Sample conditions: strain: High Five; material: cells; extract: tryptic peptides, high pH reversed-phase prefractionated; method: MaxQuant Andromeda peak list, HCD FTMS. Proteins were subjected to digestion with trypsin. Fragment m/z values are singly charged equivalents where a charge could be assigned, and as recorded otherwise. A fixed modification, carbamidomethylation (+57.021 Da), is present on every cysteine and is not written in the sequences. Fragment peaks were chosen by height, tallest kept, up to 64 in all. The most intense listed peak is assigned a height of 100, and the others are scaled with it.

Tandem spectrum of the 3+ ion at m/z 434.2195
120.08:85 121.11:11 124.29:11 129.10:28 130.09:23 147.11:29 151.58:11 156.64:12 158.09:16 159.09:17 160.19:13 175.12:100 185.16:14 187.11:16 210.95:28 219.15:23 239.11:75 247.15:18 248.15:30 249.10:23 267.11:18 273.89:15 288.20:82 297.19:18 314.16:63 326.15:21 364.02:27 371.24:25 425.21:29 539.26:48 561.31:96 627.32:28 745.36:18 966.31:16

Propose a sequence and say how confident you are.
HTSVNSNSWLR (confidence 0.98)

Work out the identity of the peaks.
{"y1": 175.12, "y4": 561.31, "y2": 288.20, "b2": 239.11, "b5": 539.26, "b4": 425.21, "b3": 326.15, "y6-NH3": 745.36, "imm(W)": 159.09, "internal SV": 187.11, "y1-NH3": 158.09}

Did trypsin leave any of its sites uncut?
No missed cleavages.

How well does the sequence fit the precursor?
Calc. m/z 434.2179, error +3.6 ppm.

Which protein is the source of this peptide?
Proline-, glutamic acid- and leucine-rich protein 1-like isoform X1 (LOC113497688, A0A7E5VXV9, Trichoplusia ni), residues 35 to 45.

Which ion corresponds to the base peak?
m/z 175.12 is labelled y1, which refers to the last residue (R), charge 1+.